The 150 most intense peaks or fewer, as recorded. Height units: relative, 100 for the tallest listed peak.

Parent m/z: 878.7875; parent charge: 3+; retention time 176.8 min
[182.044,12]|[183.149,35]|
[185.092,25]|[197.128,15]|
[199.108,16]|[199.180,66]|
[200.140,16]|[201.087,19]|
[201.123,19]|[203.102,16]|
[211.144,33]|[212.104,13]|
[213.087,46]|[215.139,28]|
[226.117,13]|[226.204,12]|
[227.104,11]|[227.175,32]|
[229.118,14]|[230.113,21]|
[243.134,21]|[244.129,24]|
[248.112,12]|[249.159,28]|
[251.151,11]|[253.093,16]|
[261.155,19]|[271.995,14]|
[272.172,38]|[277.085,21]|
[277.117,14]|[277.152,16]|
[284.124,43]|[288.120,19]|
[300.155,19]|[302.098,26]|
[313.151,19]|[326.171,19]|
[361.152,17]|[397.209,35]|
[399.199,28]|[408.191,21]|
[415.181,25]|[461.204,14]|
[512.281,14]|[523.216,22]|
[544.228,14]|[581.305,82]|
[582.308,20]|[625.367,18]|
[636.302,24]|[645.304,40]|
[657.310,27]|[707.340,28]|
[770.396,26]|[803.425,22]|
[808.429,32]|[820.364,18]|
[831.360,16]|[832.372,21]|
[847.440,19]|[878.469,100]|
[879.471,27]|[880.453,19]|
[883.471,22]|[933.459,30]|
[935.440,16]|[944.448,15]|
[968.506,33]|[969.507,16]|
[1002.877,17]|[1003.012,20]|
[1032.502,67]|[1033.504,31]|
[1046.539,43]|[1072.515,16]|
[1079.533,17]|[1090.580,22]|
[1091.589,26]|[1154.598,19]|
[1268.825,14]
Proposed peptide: LIDGEIEIYILTTQPDIAIDM(+15.99)NK (secure)
Chemical formula: C117H192N26O40S; Theoretical neutral mass: 2633.3510 Da; Precursor mass error: -3.9 ppm; Intensity explained: 31%; Bonds covered: 11 of 22; From protein: P840 reaction center 17 kDa protein (pscD, Q8KEP5); Residues the ladder does not order: D3-E7, I10-Q14, D16-I17, N22-K23
Ion assignments: 1032.502 y9, 199.180 a2, 1046.539 b9, 397.209 int. PDIA, 968.506 y9-64, 227.175 b2, 1033.504 y9+i, 707.340 y6, 770.396 b7, 302.098 int. DGE, 415.181 int. IDGE, 636.302 y5, 244.129 y2-17, 883.471 b8, 523.216 y4, 408.191 y3, 300.155 int. GEI, 261.155 y2, 326.171 int. PDI, 935.440 y8, 969.507 y9-64+i

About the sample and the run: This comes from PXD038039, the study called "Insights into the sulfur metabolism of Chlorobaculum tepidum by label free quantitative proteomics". Source organism: Chlorobaculum tepidum TLS. Sample conditions: material: whole cell lysate; time: 40 hours post incubation. Enzymatic digestion was performed using trypsin. Precursor fragmentation: HCD.